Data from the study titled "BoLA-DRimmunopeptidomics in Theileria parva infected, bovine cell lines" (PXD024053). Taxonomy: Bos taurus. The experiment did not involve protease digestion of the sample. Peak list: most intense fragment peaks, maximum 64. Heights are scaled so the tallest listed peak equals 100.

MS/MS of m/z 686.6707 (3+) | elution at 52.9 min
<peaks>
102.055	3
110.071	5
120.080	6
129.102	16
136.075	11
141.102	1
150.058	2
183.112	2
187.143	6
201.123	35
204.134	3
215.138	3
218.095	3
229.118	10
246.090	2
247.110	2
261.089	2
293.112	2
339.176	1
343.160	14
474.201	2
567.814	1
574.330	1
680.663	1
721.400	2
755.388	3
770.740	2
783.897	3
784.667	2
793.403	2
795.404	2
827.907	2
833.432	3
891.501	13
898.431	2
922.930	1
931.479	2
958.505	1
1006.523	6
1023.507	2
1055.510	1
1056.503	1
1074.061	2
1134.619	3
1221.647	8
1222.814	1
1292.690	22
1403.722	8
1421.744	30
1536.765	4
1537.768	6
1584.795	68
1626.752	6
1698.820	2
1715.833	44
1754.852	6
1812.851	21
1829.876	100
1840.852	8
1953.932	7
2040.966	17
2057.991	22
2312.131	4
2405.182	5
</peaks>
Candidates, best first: {"DLNMYEASKDGLFRVDKG": "secure, 99%"}
Modifications: none | Calculated mass: 2056.9888 Da | Precursor error: +0.7 ppm | Backbone bonds with an ion: 12 of 17 | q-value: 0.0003 | Protein match: LIM domain-containing protein 1 (LIMD1, G5E5X0) | Species: Bos taurus | Neutral mass: 2056.990 Da
Interpreted peaks: [(1829.876, "y16"), (1584.795, "y14"), (1715.833, "y15"), (201.123, "a2"), (1421.744, "y13"), (2057.991, "parent"), (1292.690, "y12"), (1812.851, "y16-NH3"), (343.160, "b3"), (891.501, "y8"), (136.075, "imm. Y"), (229.118, "b2"), (1403.722, "y13-H2O"), (1221.647, "y11"), (1006.523, "y9"), (120.080, "imm. F"), (102.055, "imm. E"), (1134.619, "y10"), (783.897, "y14-H2O 2+"), (204.134, "y2"), (218.095, "internal-NM-CO"), (1698.820, "y15-NH3"), (721.400, "y6"), (293.112, "internal-YE"), (474.201, "b4"), (246.090, "internal-NM"), (680.663, "parent-H2O 3+"), (574.330, "y5"), (567.814, "y10 2+")]